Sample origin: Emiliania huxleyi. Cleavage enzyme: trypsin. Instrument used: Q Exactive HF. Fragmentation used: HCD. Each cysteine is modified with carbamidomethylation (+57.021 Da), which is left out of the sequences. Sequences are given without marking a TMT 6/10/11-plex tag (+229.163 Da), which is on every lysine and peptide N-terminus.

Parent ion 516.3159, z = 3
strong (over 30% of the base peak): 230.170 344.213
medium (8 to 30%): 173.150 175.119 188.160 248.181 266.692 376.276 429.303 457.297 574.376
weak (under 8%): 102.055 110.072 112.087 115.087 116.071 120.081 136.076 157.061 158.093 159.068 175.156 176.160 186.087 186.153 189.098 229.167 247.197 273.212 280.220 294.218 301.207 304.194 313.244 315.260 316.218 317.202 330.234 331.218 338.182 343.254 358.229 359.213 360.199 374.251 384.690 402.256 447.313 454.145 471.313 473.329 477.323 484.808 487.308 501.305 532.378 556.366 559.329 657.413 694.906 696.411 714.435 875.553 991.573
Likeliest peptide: NLVTGATEKR (99%)
PTMs: only the fixed ones | Monoisotopic mass: 1545.9244 Da | Precursor error: +0.9 ppm | Cleavages seen: 7 of 9 | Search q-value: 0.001 | From protein: Peptidyl-prolyl cis-trans isomerase (EMIHUDRAFT_414143, R1E946) | Order not fixed by the main ion series: A6-E8
Peak annotations: 102.055 -> Imm-E, 112.087 -> Imm-R-NH3, 158.093 -> y1-NH3, 175.119 -> y1, 230.170 -> whole tag, 266.692 -> y2²⁺, 316.218 -> a1, 344.213 -> b1, 429.303 -> a2, 457.297 -> b2, 532.378 -> y2, 556.366 -> b3, 657.413 -> b4, 714.435 -> b5, 991.573 -> y7